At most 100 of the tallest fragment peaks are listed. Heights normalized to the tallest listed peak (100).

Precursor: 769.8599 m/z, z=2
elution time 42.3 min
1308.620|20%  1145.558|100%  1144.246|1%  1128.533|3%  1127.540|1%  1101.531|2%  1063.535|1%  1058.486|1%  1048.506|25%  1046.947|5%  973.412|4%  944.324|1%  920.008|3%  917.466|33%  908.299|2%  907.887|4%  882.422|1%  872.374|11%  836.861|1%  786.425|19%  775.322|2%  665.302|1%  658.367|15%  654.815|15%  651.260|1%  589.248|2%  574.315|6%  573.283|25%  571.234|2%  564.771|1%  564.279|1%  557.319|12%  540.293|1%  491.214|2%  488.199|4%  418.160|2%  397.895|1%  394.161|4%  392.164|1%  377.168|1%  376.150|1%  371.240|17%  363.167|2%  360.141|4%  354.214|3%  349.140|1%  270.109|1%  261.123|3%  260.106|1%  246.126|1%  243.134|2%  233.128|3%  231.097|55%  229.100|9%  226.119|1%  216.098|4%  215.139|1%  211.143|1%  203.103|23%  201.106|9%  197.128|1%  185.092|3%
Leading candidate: TEYPMMQTWPVR
ID confidence: confident
Lower-ranked matches: -
Modifications: none
Mass error: -0.3 ppm
Explained intensity: 86%
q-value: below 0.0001
Protein match: V-type proton ATPase catalytic subunit A (CTHT_0027860, G0S792)
Organism: Chaetomium thermophilum
Stretches of unproven order: T1-E2, P10-R12
Annotated peaks:
y9	1145.558
b2	231.097
y7	917.466
y8	1048.506
y9++	573.283
a2	203.103
y10	1308.620
y6	786.425
y3	371.240
y5	658.367
y10++	654.815
y4	557.319
internal-PM	229.100
internal-PM-CO	201.106
internal-PMM	360.141
b3	394.161
internal-PMMQ	488.199
internal-YP-CO	233.128
y3-NH3	354.214
internal-YP	261.123
y9-NH3	1128.533
internal-PMMQTW	775.322
internal-PMMQT	589.248
b4	491.214
internal-YPM	392.164
y9-H2O++	564.279
internal-PV	197.128
y9-H2O	1127.540
y4-NH3	540.293
b3-H2O	376.150
y9-NH3++	564.771
internal-MQ	260.106

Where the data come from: Derived from Thermochaetoides thermophila. Mitochondrial complex I was purified from the thermophilic fungus Chaetomium thermophilum for a cryo-EM structure study. A single proteomic run checks the protein composition of the purified complex. Sample conditions: material: purified mitochondrial complex I. Digest: trypsin. Data were collected with HCD fragmentation on Orbitrap Fusion Lumos.